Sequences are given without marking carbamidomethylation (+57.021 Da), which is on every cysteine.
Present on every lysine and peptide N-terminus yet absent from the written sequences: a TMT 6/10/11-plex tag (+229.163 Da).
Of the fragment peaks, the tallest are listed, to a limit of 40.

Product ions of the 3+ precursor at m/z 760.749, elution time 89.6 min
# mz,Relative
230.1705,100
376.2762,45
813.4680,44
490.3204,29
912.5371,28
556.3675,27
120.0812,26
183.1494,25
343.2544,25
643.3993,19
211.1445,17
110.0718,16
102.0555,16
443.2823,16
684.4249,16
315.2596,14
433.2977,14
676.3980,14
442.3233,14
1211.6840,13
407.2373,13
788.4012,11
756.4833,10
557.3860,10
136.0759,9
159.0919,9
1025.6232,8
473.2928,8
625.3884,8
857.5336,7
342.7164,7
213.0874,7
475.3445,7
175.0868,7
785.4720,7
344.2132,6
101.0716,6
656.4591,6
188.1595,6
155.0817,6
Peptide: NVISLTENVEEFWNK
Confidence: confident, 99%
Modified residues: only the fixed ones
Molecular formula: C98[13C]8H164N22[15N]2O31
Calculated monoisotopic mass: 2279.2203 Da
Intensity explained: 51%
Bonds covered: 9 of 14
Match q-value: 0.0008
From protein: Integrin beta-4 (Itgb4, A2A863)
Residues: 206-220
Observed mass: 2279.225 Da
Residues the ladder does not order: E7-F12
Marked peaks: 102.0555 (E immonium), 120.0812 (F immonium), 159.0919 (W immonium), 230.1705 (cleaved tag), 344.2132 (b1), 376.2762 (y1), 443.2823 (b2), 473.2928 (y2-NH3), 490.3204 (y2), 556.3675 (b3), 625.3884 (b4-H2O), 643.3993 (b4), 676.3980 (y3), 756.4833 (b5), 857.5336 (b6)

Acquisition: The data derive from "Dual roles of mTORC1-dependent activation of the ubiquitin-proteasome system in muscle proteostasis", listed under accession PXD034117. The material is from Mus musculus. Sample details: material: skeletal muscle. Digestion: trypsin. Mass spectrometer used: Q Exactive HF.